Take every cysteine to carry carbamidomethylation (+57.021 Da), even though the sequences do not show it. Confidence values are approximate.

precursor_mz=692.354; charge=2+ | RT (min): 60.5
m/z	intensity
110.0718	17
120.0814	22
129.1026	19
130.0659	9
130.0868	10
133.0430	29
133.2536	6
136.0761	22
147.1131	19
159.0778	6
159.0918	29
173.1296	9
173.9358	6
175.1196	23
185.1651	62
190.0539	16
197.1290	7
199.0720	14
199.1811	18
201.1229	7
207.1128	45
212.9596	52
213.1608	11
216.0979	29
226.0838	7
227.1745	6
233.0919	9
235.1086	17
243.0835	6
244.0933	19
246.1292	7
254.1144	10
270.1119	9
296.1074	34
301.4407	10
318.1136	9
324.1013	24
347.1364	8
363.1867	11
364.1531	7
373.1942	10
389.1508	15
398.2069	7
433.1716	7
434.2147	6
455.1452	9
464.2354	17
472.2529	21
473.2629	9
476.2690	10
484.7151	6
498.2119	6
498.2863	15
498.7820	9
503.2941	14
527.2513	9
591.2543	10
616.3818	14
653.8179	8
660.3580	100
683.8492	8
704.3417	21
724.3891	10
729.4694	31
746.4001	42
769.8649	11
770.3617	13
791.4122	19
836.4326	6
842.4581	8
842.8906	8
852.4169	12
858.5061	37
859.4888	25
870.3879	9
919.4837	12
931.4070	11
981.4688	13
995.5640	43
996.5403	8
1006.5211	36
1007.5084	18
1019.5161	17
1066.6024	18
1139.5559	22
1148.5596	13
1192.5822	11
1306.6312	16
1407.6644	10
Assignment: (+42.01)-M(+15.99)QAHELLSQLR
Confidence: very high, 99%
PTMs: acetylation on the N-terminus and oxidation on M1 | Calculated mass: 1382.6976 Da | Intensity explained: 28% | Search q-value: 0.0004 | From protein: Long-chain-fatty-acid--CoA ligase 1b isoform X1 (acsl1b, A0AC58H651) | Position in protein: 1-11 | Stretches of unproven order: S8-L10
Annotation:
m/z 175.1196: y1
m/z 503.2941: y4
m/z 616.3818: y5
m/z 729.4694: y6
m/z 858.5061: y7
m/z 995.5640: y8
m/z 498.2863: y8^2
m/z 1066.6024: y9
m/z 190.0539: b1
m/z 318.1136: b2
m/z 389.1508: b3
m/z 254.1144: b2-CH4SO
m/z 591.2543: b5-CH4SO
m/z 704.3417: b6-CH4SO
m/z 1192.5822: b10-NH3
m/z 660.3580: precursor-CH4SO^2
m/z 683.8492: precursor-NH3^2
m/z 110.0718: Imm-H
Further peaks fit a co-eluting peptide: LVCYMTNWSQYRPGNGK, 3+, precursor 691.99. Ions: y1 147.1131, b2 213.1608, b3 373.1942, y5 472.2529, y8 919.4837, y11 1306.6312

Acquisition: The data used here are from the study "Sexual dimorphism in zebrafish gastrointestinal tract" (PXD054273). The specimen is from Danio rerio. Proteins were cut into peptides with trypsin. Mass spectrometer: Q Exactive HF. Fragmentation method: HCD.